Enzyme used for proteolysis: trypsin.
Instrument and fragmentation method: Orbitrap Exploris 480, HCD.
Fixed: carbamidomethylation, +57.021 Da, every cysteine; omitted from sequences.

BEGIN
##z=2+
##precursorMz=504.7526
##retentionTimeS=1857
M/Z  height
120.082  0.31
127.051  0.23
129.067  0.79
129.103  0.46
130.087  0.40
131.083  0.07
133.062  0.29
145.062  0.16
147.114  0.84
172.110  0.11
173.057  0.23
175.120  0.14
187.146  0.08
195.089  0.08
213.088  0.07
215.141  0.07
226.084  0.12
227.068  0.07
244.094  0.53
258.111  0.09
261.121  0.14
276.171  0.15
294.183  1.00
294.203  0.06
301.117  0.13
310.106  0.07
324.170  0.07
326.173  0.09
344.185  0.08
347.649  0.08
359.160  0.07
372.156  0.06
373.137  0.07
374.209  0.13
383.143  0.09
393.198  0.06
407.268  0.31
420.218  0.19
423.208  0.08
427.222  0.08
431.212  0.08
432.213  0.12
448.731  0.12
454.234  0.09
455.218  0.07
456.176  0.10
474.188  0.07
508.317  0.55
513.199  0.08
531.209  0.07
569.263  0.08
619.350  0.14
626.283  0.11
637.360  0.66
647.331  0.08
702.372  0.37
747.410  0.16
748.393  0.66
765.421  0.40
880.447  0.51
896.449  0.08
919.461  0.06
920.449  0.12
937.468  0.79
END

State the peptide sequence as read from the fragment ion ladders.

Precursor: m/z 504.7526; charge: 2+; neutral mass: 1007.491 Da.

y-ion ladder, read starting at the C-terminus, from H2O plus a proton (19.018):
y1 147.114: +128.096 = K
y2 294.183: +147.069 = F
y3 407.268: +113.085 = L/I
y4 508.317: +101.049 = T
y5 637.360: +129.043 = E
y6 765.421: +128.061 = Q
y7 880.447: +115.026 = D
y8 937.468: +57.021 = G
Subtracting the last y ion from MH+: 71.03 = A

b ladder as read from the N-terminus, with a proton (1.007) as the base:
b? 129.067: +128.060 = tentatively Q, or A + G, order unknown
b? 244.094: +115.027 = D
b? 372.156: +128.062 = Q

AGDQETLFK matches; calculated mass 1007.492 Da. Caveat: nothing in these steps tells L from I.

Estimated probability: 0.99
Labelled peaks: 120.082 -> immonium F, 129.067 -> b2, 129.103 -> y1-H2O, 130.087 -> y1-NH3, 145.062 -> GD-CO internal, 147.114 -> y1, 173.057 -> GD internal, 187.146 -> TL-CO internal, 215.141 -> TL internal, 226.084 -> b3-H2O, 244.094 -> b3, 258.111 -> QE internal, 276.171 -> y2-H2O, 294.183 -> y2, 301.117 -> GDQ internal, 326.173 -> ETL-H2O internal, 344.185 -> ETL internal, 359.160 -> QET internal, 372.156 -> b4, 373.137 -> DQE internal, 374.209 -> y6-H2O^2, 407.268 -> y3, 432.213 -> y7-NH3^2, 474.188 -> DQET internal, 508.317 -> y4, 619.350 -> y5-H2O, 637.360 -> y5, 747.410 -> y6-H2O, 748.393 -> y6-NH3, 765.421 -> y6, 880.447 -> y7, 919.461 -> y8-H2O, 920.449 -> y8-NH3, 937.468 -> y8